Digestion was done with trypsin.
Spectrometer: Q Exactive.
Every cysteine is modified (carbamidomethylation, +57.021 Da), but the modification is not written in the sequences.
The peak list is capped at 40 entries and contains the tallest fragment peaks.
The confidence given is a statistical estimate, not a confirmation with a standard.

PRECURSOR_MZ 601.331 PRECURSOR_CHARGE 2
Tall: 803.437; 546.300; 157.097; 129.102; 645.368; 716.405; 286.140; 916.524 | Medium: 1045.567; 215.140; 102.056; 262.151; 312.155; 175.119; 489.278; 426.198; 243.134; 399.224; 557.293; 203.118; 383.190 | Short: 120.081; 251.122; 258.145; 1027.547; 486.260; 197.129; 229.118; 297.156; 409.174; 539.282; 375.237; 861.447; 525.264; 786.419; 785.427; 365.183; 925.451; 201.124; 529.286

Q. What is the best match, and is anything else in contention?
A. GVELSAVGNLSR (99%)

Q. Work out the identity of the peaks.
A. y1 at 175.119 | y2 at 262.151 | y3 at 375.237 | y4 at 489.278 | y5 at 546.300 | y6 at 645.368 | y7 at 716.405 | y8 at 803.437 | y9 at 916.524 | y10 at 1045.567 | b2 at 157.097 | b3 at 286.140 | b4 at 399.224 | b5 at 486.260 | b6 at 557.293 | b11 at 1027.547 | y8-H2O at 785.427 | b6-H2O at 539.282 | a2 at 129.102 | a3 at 258.145 | internal LS at 201.124 | internal EL-CO at 215.140 | internal VE at 229.118 | internal EL at 243.134 | Imm-E at 102.056

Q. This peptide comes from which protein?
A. TonB-dependent siderophore receptor family protein (C7S16_0599, A0AAW9D3B9, Burkholderia thailandensis), residues 595 to 606.

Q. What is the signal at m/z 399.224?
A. At m/z 399.224: b4, corresponding to the first 4 residues (GVEL), charge 1+.

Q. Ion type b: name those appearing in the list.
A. b2, b3, b4, b5, b6 and b11.

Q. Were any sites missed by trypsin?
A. No.